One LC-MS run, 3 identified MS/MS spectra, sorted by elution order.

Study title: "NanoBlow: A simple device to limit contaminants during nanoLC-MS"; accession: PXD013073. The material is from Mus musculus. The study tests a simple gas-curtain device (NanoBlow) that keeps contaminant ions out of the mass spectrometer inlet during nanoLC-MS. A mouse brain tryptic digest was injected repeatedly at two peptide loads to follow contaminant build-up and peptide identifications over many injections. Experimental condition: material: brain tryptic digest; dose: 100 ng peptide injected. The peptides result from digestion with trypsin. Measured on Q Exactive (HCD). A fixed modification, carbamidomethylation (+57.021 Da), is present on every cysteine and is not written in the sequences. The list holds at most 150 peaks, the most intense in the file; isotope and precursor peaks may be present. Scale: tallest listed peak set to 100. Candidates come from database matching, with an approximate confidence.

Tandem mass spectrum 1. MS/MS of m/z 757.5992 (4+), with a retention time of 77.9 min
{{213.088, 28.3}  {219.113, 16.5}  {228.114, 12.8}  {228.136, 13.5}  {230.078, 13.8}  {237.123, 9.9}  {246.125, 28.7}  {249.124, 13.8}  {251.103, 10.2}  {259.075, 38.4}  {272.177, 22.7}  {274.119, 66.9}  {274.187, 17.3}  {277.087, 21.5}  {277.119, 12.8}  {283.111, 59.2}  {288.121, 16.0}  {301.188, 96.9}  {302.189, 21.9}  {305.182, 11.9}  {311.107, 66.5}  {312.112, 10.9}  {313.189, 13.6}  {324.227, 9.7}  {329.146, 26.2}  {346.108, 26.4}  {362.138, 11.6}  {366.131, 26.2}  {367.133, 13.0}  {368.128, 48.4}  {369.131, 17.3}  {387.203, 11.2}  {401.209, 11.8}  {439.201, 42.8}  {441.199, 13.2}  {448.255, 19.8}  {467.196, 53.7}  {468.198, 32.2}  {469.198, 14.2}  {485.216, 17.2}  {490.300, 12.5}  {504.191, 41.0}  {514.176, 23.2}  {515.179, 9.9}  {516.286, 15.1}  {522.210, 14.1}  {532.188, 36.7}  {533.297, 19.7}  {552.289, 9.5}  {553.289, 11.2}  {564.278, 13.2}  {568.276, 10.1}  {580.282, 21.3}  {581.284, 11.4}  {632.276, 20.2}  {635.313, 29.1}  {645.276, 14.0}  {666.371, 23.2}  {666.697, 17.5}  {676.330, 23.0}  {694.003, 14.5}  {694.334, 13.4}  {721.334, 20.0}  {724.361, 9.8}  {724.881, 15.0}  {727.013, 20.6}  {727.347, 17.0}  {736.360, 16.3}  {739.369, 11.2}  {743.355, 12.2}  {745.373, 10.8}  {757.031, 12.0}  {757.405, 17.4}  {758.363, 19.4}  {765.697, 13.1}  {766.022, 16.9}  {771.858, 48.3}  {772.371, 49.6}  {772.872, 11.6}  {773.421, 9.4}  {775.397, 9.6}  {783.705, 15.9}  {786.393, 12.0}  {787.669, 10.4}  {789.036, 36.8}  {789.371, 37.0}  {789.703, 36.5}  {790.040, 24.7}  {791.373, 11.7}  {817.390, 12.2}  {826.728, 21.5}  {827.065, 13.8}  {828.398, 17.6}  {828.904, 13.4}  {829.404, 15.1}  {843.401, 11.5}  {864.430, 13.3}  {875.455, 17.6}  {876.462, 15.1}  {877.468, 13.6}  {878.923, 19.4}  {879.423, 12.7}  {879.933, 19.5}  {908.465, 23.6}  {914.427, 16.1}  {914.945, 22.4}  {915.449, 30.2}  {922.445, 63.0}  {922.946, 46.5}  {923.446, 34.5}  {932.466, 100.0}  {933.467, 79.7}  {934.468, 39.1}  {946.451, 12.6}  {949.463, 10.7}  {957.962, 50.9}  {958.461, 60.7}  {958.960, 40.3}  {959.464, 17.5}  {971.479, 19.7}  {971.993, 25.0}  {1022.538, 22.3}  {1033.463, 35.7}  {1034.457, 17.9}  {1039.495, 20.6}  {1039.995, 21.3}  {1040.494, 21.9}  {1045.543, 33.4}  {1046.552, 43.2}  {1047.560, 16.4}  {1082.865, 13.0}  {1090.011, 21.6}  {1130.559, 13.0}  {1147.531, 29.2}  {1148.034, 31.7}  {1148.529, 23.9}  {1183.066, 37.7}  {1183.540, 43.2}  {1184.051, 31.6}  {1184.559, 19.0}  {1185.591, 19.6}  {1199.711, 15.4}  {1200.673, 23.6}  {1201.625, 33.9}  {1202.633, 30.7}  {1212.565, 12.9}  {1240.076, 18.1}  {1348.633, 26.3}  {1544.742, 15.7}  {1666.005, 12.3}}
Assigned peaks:
213.088 → b2-CH4SO
259.075 → b2-H2O
277.087 → b2
288.121 → ADT internal
305.182 → y3
346.108 → b3-H2O
369.131 → HAC internal
387.203 → SWI internal
532.188 → b4-H2O
564.278 → y5
635.313 → y6
645.276 → b5-H2O
727.013 → y20^3+
727.347 → y20^3+ M+1
743.355 → y13^2+
771.858 → y14^2+
772.371 → y7
789.036 → y22^3+
789.371 → y22^3+ M+1
789.703 → y22^3+ M+2
790.040 → y22^3+ M+3
826.728 → y23^3+
827.065 → y23^3+ M+1
828.398 → y15^2+
828.904 → y15^2+ M+1
829.404 → y15^2+ M+2
843.401 → y8
878.923 → y16^2+
879.423 → y16^2+ M+1
922.445 → y17^2+
922.946 → y17^2+ M+1
923.446 → y17^2+ M+2
949.463 → y18-NH3^2+
957.962 → y18^2+
958.461 → y18^2+ M+1
958.960 → y18^2+ M+2
959.464 → y18^2+ M+3
1039.495 → y19^2+
1039.995 → y19^2+ M+1
1040.494 → y19^2+ M+2
1090.011 → y20^2+
1147.531 → y21^2+
1148.034 → y21^2+ M+1
1148.529 → y21^2+ M+2
1183.066 → y22^2+
1185.591 → y11
1348.633 → y12
Proposed sequence: EM(ox)SWIADTYASTIGHYDINAHACVTGK
P(correct): 99%
Alternative assignments: -

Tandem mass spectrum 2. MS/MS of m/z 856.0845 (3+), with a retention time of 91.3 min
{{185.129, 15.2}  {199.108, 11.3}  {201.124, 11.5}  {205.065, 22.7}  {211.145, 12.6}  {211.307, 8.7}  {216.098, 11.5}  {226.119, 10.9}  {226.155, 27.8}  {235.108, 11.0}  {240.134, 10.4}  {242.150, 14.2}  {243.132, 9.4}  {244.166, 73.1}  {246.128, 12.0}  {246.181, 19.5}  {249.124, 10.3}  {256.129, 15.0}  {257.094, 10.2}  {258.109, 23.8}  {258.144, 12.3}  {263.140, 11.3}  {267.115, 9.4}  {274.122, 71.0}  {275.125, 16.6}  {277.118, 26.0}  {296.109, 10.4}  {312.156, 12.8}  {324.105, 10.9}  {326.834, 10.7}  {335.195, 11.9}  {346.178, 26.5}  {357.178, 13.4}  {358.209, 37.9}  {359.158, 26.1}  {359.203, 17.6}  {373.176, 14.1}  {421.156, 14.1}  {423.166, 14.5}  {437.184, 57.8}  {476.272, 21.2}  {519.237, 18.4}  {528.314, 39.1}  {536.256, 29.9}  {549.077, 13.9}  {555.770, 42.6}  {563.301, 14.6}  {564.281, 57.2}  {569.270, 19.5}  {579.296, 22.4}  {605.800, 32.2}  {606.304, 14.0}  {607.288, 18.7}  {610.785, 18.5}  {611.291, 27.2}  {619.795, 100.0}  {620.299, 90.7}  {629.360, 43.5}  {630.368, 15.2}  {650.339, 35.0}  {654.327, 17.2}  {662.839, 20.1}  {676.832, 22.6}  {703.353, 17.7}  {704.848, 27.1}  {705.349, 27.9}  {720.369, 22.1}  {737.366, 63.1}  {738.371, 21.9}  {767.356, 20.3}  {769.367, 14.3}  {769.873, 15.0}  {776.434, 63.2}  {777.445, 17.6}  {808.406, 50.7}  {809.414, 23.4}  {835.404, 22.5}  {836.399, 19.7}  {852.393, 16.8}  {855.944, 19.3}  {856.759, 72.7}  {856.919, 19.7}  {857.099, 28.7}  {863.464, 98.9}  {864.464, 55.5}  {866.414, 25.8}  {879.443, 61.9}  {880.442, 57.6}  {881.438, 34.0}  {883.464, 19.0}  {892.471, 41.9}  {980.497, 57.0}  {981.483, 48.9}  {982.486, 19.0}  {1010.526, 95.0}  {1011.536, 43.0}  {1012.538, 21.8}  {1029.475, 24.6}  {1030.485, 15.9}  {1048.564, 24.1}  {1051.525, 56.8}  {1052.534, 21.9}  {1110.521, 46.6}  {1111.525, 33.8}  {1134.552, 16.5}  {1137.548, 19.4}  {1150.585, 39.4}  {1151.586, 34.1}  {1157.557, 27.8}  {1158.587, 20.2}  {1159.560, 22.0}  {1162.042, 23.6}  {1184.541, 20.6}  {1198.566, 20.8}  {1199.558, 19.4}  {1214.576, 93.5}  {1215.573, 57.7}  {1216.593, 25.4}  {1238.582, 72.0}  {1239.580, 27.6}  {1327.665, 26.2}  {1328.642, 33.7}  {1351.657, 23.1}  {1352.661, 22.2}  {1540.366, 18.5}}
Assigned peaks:
199.108 → b2
226.155 → y2-H2O
244.166 → y2
256.129 → b3
357.178 → b4
358.209 → y3
359.158 → TEQ internal
528.314 → y5
555.770 → b10^2+
579.296 → y10^2+
610.785 → b11-H2O^2+
611.291 → b11-NH3^2+
619.795 → b11^2+
620.299 → b11^2+ M+1
629.360 → y6
630.368 → y6 M+1
704.848 → b13^2+
705.349 → b13^2+ M+1
767.356 → b7
769.367 → b14-H2O^2+
769.873 → b14-H2O^2+ M+1
776.434 → y7
863.464 → y8
864.464 → y8 M+1
981.483 → b9
982.486 → b9 M+1
1010.526 → y9
1011.536 → y9 M+1
1012.538 → y9 M+2
1110.521 → b10
1111.525 → b10 M+1
1150.585 → y11-CH4SO
1151.586 → y11-CH4SO M+1
1157.557 → y10
1214.576 → y11
1215.573 → y11 M+1
1238.582 → b11
1239.580 → b11 M+1
1327.665 → y12
1351.657 → b12
1352.661 → b12 M+1
Proposed sequence: TPGTWSHITEQIGM(ox)FSFTGLNPK via the M+1 peak
P(correct): 90%
Alternative assignments: -

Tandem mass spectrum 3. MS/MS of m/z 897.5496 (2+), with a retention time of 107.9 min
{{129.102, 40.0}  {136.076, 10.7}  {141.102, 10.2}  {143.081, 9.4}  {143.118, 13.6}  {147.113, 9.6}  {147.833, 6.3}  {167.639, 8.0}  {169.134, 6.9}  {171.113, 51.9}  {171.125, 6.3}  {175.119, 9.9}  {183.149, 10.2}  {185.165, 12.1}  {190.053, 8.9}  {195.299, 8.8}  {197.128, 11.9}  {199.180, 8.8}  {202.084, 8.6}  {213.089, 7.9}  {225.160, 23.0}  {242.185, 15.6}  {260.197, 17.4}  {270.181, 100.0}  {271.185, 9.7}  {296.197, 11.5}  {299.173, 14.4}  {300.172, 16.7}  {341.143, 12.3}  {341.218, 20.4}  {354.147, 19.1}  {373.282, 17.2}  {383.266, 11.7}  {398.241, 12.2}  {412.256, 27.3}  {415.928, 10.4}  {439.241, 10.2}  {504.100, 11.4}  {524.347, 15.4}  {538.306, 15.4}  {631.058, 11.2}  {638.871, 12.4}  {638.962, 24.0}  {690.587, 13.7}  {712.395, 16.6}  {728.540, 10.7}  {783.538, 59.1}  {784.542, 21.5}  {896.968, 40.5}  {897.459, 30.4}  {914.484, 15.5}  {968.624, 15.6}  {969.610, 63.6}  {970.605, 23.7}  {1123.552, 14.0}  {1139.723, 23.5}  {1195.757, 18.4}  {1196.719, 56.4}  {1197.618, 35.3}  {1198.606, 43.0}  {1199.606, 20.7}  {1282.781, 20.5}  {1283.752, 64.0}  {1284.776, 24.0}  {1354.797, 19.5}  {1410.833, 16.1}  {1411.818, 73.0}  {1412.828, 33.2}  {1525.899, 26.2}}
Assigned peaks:
129.102 → y1-H2O
143.118 → a2
147.113 → y1
171.113 → b2
202.084 → SGG internal
242.185 → a3
260.197 → y2
270.181 → b3
271.185 → b3 M+1
341.218 → AVLG internal
373.282 → y3
383.266 → b4
524.347 → PLSLL internal
712.395 → b9
783.538 → y7
784.542 → y7 M+1
969.610 → y9
970.605 → y9 M+1
1196.719 → y12
1283.752 → y13
1354.797 → y14
1411.818 → y15
1412.828 → y15 M+1
Proposed sequence: VAVLGASGGIGQ(deam)PLSLLLK
P(correct): 95%
Alternative assignments: -